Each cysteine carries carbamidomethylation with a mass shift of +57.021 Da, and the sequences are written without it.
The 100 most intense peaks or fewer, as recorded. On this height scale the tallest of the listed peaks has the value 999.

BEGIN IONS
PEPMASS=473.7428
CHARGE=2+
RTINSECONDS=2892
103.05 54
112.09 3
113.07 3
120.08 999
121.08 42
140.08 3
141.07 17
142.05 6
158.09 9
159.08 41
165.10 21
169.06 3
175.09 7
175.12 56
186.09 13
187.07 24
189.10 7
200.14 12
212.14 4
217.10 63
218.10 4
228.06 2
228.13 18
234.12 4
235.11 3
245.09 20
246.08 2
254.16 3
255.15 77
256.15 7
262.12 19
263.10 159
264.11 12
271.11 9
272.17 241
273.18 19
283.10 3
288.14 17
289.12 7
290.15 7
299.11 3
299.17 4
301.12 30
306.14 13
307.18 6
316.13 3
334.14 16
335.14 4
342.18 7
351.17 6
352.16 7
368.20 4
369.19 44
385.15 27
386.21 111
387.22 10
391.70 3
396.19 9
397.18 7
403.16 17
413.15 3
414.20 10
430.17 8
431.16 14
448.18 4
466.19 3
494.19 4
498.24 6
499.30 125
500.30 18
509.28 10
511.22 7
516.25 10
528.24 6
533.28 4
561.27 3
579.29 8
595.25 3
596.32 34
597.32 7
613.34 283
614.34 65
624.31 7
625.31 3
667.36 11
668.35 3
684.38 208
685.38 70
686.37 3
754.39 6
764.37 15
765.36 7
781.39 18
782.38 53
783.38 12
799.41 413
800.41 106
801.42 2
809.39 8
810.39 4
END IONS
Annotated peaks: 112.09 = R-NH3 immonium; 120.08 = F immonium; 121.08 = F immonium 13C; 158.09 = y1-NH3; 159.08 = internal-N[+0.9840]A-CO; 175.12 = y1; 186.09 = internal-AN; 187.07 = internal-N[+0.9840]A; 200.14 = internal-NL-CO; 228.13 = internal-NL; 235.11 = a2; 245.09 = b2-H2O; 246.08 = b2-NH3; 254.16 = y2-H2O; 255.15 = y2-NH3; 256.15 = y2-NH3 13C; 263.10 = b2; 264.11 = b2 13C; 272.17 = y2; 273.18 = y2 13C; 299.17 = internal-ANL; 301.12 = internal-N[+0.9840]AN; 306.14 = a3; 307.18 = y5^2; 316.13 = b3-H2O; 334.14 = b3; 342.18 = internal-NLN; 368.20 = y3-H2O; 369.19 = y3-NH3; 386.21 = y3; 387.22 = y3 13C; 391.70 = y7-NH3^2; 414.20 = internal-N[+0.9840]ANL; 430.17 = b4-H2O; 431.16 = b4-NH3; 448.18 = b4; 499.30 = y4; 500.30 = y4 13C; 533.28 = a5; 561.27 = b5; 596.32 = y5-NH3; 597.32 = y5-NH3 13C; 613.34 = y5; 614.34 = y5 13C; 667.36 = y6-NH3; 684.38 = y6; 782.38 = y7-NH3; 783.38 = y7-NH3 13C; 799.41 = y7; 800.41 = y7 13C; 801.42 = y7 13C2
Top hit: FN[+0.9840]ANLNPR
Probability: 0.99
Not ruled out: none close
Theoretical neutral mass: 945.4668 Da
Precursor error: +4.5 ppm
Share of listed intensity explained: 86%
Bond coverage: 7 of 7
Source protein: Mitotic checkpoint serine/threonine-protein kinase bub-1 (bub-1, Q21776)
Position in protein: 271-278
Taxon: Caenorhabditis elegans
Order not shown by the fragments: none

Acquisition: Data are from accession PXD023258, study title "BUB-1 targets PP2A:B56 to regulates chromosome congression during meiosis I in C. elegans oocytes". The sample analysed here came from Caenorhabditis elegans. The study asks how PP2A:B56 is recruited to meiotic chromosomes in C. elegans oocytes and whether BUB-1 is phosphorylated within its LxxIxE motif. Endogenous GFP-tagged BUB-1 was immunoprecipitated from embryo extracts, gel bands were digested and phosphopeptides were enriched and analysed by LC-MS/MS to map phosphosites. For digestion, trypsin was used. Instrument used: Q Exactive Plus.